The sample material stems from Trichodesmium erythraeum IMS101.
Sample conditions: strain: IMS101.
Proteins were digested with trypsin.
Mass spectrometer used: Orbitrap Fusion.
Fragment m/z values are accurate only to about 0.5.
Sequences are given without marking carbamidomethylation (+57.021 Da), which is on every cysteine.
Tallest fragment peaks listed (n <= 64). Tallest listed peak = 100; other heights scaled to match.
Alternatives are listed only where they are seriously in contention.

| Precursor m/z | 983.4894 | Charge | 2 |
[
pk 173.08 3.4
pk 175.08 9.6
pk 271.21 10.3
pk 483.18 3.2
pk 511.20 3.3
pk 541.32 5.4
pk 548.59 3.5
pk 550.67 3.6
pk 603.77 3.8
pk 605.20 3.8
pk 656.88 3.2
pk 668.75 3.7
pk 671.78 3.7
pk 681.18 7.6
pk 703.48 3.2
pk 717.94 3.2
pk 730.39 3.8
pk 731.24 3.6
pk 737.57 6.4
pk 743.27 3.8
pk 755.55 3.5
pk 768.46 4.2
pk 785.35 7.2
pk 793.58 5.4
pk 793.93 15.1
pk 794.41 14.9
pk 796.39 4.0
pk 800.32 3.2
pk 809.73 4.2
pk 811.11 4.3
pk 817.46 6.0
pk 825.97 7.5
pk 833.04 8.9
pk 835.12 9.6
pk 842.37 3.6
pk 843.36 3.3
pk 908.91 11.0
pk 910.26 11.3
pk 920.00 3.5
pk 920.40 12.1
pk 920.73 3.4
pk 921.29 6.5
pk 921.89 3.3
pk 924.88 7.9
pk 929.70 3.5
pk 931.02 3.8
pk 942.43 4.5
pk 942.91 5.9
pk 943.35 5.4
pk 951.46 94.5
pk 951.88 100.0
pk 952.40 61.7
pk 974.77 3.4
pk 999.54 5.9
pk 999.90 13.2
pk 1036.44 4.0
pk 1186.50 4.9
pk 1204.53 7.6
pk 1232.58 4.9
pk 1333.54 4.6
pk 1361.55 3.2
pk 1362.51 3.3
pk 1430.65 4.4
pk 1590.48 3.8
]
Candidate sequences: {"SIDRPINADSYEM[Oxidation]GILR": 0.90}
Modified residues: oxidation on M13; Elemental formula: C83H136N24O29S; Calculated mass: 1964.9626 Da; Bonds covered: 5 of 16; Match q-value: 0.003; Species: Trichodesmium erythraeum; Neutral mass: 1964.964 Da; Order taken from the database: S1-D3, R4-N7, A8-Y11, M13-L16
Explained peaks:
m/z 175.08: y1
m/z 605.20: y5
m/z 825.97: y14++
m/z 796.39: b7
m/z 1232.58: b11
m/z 1361.55: b12
m/z 271.21: y2-NH3
m/z 173.08: a2
m/z 768.46: a7
m/z 1362.51: b12 13C